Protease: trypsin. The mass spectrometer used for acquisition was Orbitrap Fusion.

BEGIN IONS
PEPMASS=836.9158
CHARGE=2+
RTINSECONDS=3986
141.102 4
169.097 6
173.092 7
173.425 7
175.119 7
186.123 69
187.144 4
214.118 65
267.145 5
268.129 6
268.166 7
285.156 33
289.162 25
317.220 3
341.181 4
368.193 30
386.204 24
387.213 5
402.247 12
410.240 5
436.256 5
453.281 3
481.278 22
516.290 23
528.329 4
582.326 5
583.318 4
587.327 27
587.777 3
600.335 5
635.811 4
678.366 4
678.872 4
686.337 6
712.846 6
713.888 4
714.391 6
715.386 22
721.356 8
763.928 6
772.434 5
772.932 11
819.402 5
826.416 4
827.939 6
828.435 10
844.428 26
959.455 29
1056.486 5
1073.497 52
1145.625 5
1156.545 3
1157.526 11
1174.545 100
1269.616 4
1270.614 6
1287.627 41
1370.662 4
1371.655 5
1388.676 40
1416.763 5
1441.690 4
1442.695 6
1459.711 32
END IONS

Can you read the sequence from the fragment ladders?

The 2+ precursor at m/z 836.9158 corresponds to a neutral mass of 1671.817 Da.

y fragments, read from the C-terminus, starting with one water and one proton (19.018):
y1 175.119: +156.101 = R
y2 289.162: +114.043 = N
y3 402.247: +113.085 = L/I
y4 516.290: +114.043 = N
y5 587.327: +71.037 = A
y6 715.386: +128.059 = Q
y7 844.428: +129.042 = E
y8 959.455: +115.027 = D
y9 1073.497: +114.042 = N
y10 1174.545: +101.048 = T
y11 1287.627: +113.082 = L/I
y12 1388.676: +101.049 = T
y13 1459.711: +71.035 = A
Intact peptide (MH+) less the final y ion: 213.11 = a gap (could be G + R, or N + V, in either order)

b series, N-terminal end first, starting from the mass of a proton (1.007):
b2 214.118: +213.111 = a gap (could be G + R, or N + V, in either order)
b3 285.156: +71.038 = A
b4 386.204: +101.048 = T
b6 600.335: +214.131 = a gap (could be L/I + T, in either order)

Result: [213.111]ATLTNDEQANLNR, incomplete where a mass is shown. I and L are not distinguished.

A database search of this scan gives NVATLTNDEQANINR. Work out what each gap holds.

NV accounts for the 213.111 gap (calc. 213.111).
The whole peptide comes to 1671.818 Da, against 1671.817 measured.

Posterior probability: 99%
Explained peaks:
  173.092 int. AT
  175.119 y1+
  186.123 a2+
  214.118 b2+
  267.145 b3-H2O+
  268.129 b3-NH3+
  285.156 b3+
  289.162 y2+
  368.193 b4-H2O+
  386.204 b4+
  402.247 y3+
  481.278 b5-H2O+
  516.290 y4+
  582.326 b6-H2O+
  587.327 y5+
  587.777 y10++
  600.335 b6+
  635.811 y11-NH3++
  715.386 y6+
  721.356 y13-H2O++
  826.416 y7-H2O+
  844.428 y7+
  959.455 y8+
  1073.497 y9+
  1156.545 y10-H2O+
  1174.545 y10+
  1269.616 y11-H2O+
  1270.614 y11-NH3+
  1287.627 y11+
  1370.662 y12-H2O+
  1371.655 y12-NH3+
  1388.676 y12+
  1442.695 y13-NH3+
  1459.711 y13+